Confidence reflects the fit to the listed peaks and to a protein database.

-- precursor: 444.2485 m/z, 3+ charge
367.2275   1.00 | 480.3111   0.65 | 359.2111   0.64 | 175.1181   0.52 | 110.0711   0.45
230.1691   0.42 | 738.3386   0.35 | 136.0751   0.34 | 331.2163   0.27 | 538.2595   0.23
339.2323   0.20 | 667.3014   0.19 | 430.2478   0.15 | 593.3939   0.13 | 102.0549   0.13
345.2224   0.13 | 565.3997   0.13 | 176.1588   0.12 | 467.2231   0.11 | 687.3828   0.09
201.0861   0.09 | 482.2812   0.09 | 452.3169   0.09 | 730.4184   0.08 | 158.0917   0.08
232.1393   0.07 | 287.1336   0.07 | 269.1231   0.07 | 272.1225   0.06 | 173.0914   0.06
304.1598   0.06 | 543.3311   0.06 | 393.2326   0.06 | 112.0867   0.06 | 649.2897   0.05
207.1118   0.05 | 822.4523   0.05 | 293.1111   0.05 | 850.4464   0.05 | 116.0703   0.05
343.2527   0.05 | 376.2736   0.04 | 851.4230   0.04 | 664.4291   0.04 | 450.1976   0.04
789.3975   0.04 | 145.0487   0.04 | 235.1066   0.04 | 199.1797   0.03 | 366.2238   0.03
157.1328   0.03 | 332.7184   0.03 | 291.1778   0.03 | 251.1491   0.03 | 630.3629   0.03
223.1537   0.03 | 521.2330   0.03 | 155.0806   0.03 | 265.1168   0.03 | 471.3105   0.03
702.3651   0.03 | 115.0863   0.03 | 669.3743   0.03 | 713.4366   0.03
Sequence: (tmt)-HLLAEAYER
How sure: firm, 99%
Molecular formula: C57[13C]4H96N15[15N]O17 | Bonds covered: 8 of 8 | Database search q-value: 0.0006 | Source protein: AAA+ ATPase domain-containing protein (NEMVEDRAFT_v1g158178, A7RG54) | Taxon: Nematostella vectensis | Order taken from the database: none
Fragment matches:
367.2275   1.00 b1 | 480.3111   0.65 b2 | 359.2111   0.64 none | 175.1181   0.52 y1 | 110.0711   0.45 H immonium
230.1691   0.42 intact tag | 738.3386   0.35 y6 | 136.0751   0.34 Y immonium | 331.2163   0.27 none | 538.2595   0.23 y4
339.2323   0.20 a1 | 667.3014   0.19 y5 | 430.2478   0.15 none | 593.3939   0.13 b3 | 102.0549   0.13 E immonium
345.2224   0.13 none | 565.3997   0.13 a3 | 176.1588   0.12 none | 467.2231   0.11 y3 | 687.3828   0.09 none
201.0861   0.09 int AE | 482.2812   0.09 none | 452.3169   0.09 a2 | 730.4184   0.08 none | 158.0917   0.08 y1-NH3
232.1393   0.07 none | 287.1336   0.07 y2-NH3 | 269.1231   0.07 none | 272.1225   0.06 int AEA | 173.0914   0.06 int AE-CO
304.1598   0.06 y2 | 543.3311   0.06 none | 393.2326   0.06 none | 112.0867   0.06 R-NH3 immonium | 649.2897   0.05 y5-H2O
207.1118   0.05 int AY-CO | 822.4523   0.05 none | 293.1111   0.05 int YE | 850.4464   0.05 none | 116.0703   0.05 none
343.2527   0.05 none | 376.2736   0.04 none | 851.4230   0.04 y7 | 664.4291   0.04 b4 | 450.1976   0.04 y3-NH3
789.3975   0.04 none | 145.0487   0.04 none | 235.1066   0.04 int AY | 199.1797   0.03 none | 366.2238   0.03 none
157.1328   0.03 none | 332.7184   0.03 b4^2 | 291.1778   0.03 none | 251.1491   0.03 none | 630.3629   0.03 none
223.1537   0.03 none | 521.2330   0.03 y4-NH3 | 155.0806   0.03 none | 265.1168   0.03 int YE-CO | 471.3105   0.03 none
702.3651   0.03 none | 115.0863   0.03 none | 669.3743   0.03 none | 713.4366   0.03 none

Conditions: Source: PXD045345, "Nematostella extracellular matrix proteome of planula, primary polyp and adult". In terms of species, the sample is from Nematostella vectensis. Sample conditions: material: decellularized mesoglea (extracellular matrix). Digestion protease: trypsin. Analysis was carried out on Q Exactive.